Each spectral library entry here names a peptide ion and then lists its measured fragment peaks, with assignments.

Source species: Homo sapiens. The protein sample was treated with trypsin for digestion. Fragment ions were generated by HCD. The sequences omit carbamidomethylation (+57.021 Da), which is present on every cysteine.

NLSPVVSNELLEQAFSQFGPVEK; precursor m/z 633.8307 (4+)
183.113,203
183.150,90
191.118,88
197.129,334 (PV internal)
199.181,116 (LL-28 internal)
200.103,108 (QA internal)
200.139,896 (a2)
202.083,155 (SN internal)
211.108,326 (b2-17)
215.139,148 (EL-28 internal)
216.098,185 (SQ internal)
226.155,74
227.175,82 (LL internal)
228.134,1000 (b2)
240.098,357 (EQ-18 internal)
240.133,87
243.134,307 (EL internal)
244.092,115 (NE internal)
254.150,89 (GPV internal)
256.130,75
258.109,188 (EQ internal)
258.145,291 (y2-18)
266.150,88 (SPV-18 internal)
276.156,321 (y2)
284.160,196 (SPV internal)
291.047,96
296.197,208 (PVV internal)
297.156,79 (b3-18)
311.135,204 (EQA-18 internal)
314.099,76
315.167,341 (b3)
323.172,87
326.172,108 (PVE internal)
329.146,89 (EQA internal)
331.126,154 (SNE internal)
371.193,152 (LEQ internal)
383.239,123
419.106,136
460.255,98
472.277,435 (y4)
484.259,111
511.289,251 (b5)
529.298,937 (y5)
610.362,194 (b6)
626.314,188 (PVVSNE internal)
676.367,764 (y6)
685.366,95
686.350,80
713.345,153
736.427,155
739.395,99
786.412,94 (y7-18)
787.398,224 (y7-17)
804.425,178 (y7)
826.430,104
891.457,670 (y8)
923.457,74 (b9-17)
939.517,75
940.481,184 (b9)
995.562,128
1038.523,432 (y9)
1109.572,267 (y10)
1220.588,98 (y11-17)
1237.606,85
Estimated probability: 99%

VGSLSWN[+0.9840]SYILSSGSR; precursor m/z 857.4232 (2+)
120.081,242
129.102,182 (a2)
130.086,51
136.076,194 (immonium Y)
147.112,77
157.097,66 (b2)
157.134,145
159.092,64 (immonium W)
185.129,83
190.053,52
199.180,60
201.123,75 (SL internal)
226.119,146 (b3-18)
231.117,61
241.081,47
244.129,299 (b3)
279.171,59
313.149,52
329.218,78
339.202,83 (b4-18)
406.201,59 (y4)
408.226,73
426.238,57 (b5-18)
486.269,64
493.236,239 (y5)
577.792,52
601.331,58
602.321,51
606.319,256 (y6)
612.310,58 (b6-18)
635.803,166 (y11^2+)
683.293,48
699.880,147
718.399,56
719.400,86 (y7)
728.393,80
738.368,144
769.438,198
770.435,231
840.378,67
847.444,139
848.424,64 (p-18^2+)
882.469,193 (y8)
894.427,53
901.455,62
916.448,83
945.500,52
947.467,61
969.494,224 (y9)
984.457,53
996.457,69
1001.526,56
1015.017,49
1015.522,153
1084.529,1000 (y10)
1089.521,53
1132.508,53
1156.585,52
1163.583,54
1254.584,66
1270.605,494 (y11)
1272.596,71
1357.637,438 (y12)
1455.788,157
Estimated probability: 99%

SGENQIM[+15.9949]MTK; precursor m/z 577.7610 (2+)
117.066,54 (a2)
129.102,61 (y1-18)
130.049,48
130.086,57 (y1-17)
145.060,363 (b2)
147.113,422 (y1)
187.071,93 (GE internal)
243.108,58 (NQ internal)
246.109,82 (a3)
248.160,359 (y2)
256.004,43
266.997,49
274.103,534 (b3)
278.016,44
294.951,285
314.169,53
343.125,47
355.069,438
371.121,52 (b4-17)
379.200,507 (y3)
388.145,229 (b4)
404.347,106
405.175,68
423.696,58
433.209,47
441.213,245 (y7^2+)
454.974,172
455.966,45
467.221,55
481.169,46
487.723,57
496.990,99
497.227,87
499.177,264 (b5-17)
505.734,167 (y8^2+)
515.511,75
516.205,177 (b5)
525.737,84 (y9-17^2+)
526.235,1000 (y4)
528.233,83
534.245,60 (y9^2+)
536.752,60
545.764,257 (p-64^2+)
546.702,56
547.206,87
561.241,81
568.751,343 (p-18^2+)
569.252,511 (p-17^2+)
575.321,97 (y5-64)
595.235,56
629.284,98 (b6)
639.319,901 (y5)
750.350,73 (y6-17)
759.301,154 (b7-17)
767.382,350 (y6)
776.329,50 (b7)
804.189,46
817.426,99 (y7-64)
864.394,76 (y7-17)
872.336,49
881.421,951 (y7)
890.344,54 (b8-17)
914.320,59
1011.465,81
Estimated probability: 95%

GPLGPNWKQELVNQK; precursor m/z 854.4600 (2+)
101.072,178 (immonium Q)
102.055,117 (immonium E)
110.072,244
115.087,91
120.081,190
127.087,445 (a2)
129.066,89
129.102,1000 (y1-18)
130.087,178 (y1-17)
132.077,105
133.043,83
136.076,333
141.102,91
147.059,100
147.113,224 (y1)
155.081,494 (b2)
159.092,97 (immonium W)
175.119,203
183.149,110
186.088,140
198.087,48
201.123,93
212.103,229
226.081,92
226.119,92
228.134,83
240.134,189
243.110,239
246.126,104
250.155,170 (b3-18)
252.097,94
256.128,47
257.125,164
257.160,164 (y2-18)
258.144,302 (y2-17)
268.164,78 (b3)
270.108,86
272.172,155
275.171,100 (y2)
314.145,114
325.186,97 (b4)
342.177,49 (VNQ internal)
354.175,109
355.162,143
359.202,79
372.186,200 (y3-17)
389.214,327 (y3)
427.211,84
488.286,79 (y4)
529.307,120
721.383,94
786.405,85
800.438,49
841.425,112 (y7-17)
858.453,79 (y7)
914.462,125
953.475,93
986.554,104 (y8)
1027.557,142
1098.571,48
1155.594,110 (y9-17)
1220.619,82 (b11)
1226.632,91
1283.658,109
Estimated probability: 99%